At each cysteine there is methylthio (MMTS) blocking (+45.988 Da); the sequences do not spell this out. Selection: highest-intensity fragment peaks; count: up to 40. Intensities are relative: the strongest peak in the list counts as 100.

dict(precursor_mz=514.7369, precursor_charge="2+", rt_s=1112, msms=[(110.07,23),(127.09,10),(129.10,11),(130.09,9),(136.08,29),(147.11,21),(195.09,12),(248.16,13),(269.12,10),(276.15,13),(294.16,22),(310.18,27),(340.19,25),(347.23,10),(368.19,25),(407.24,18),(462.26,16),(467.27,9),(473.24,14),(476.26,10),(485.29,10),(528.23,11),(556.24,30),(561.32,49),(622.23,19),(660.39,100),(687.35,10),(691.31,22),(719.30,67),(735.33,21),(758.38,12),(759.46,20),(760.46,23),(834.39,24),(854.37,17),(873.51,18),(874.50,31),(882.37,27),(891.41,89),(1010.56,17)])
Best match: HGVICYYK
Posterior probability: 0.99
Next best: none found
Modified residues: only the fixed ones; Error: -2.6 ppm; Matched intensity: 55%; Backbone bonds with an ion: 7 of 7; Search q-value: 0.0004; Taxon: Trypanosoma brucei; Order not fixed by the main ion series: none
Annotated peaks: imm. H = 110.07 | y1-H2O = 129.10 | y1-NH3 = 130.09 | imm. Y = 136.08 | y1 = 147.11 | b2 = 195.09 | b3-H2O = 276.15 | b3 = 294.16 | y2 = 310.18 | b4 = 407.24 | y3 = 473.24 | b5 = 556.24 | y4 = 622.23 | a6 = 691.31 | b6 = 719.30 | y5 = 735.33 | y6 = 834.39 | a7 = 854.37 | b7 = 882.37 | y7 = 891.41

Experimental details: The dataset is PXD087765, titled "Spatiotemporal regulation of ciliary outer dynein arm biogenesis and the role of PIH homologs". The biological material was derived from Trypanosoma brucei. YFP-IC1 captured on GFP-Trap beads (BioID2 baits on streptavidin beads); on-bead TCEP reduction, MMTS alkylation, overnight trypsin digestion, desalting; LC-MS/MS on TripleTOF 5600. Digestion enzyme: trypsin. Instrument used: TripleTOF 5600.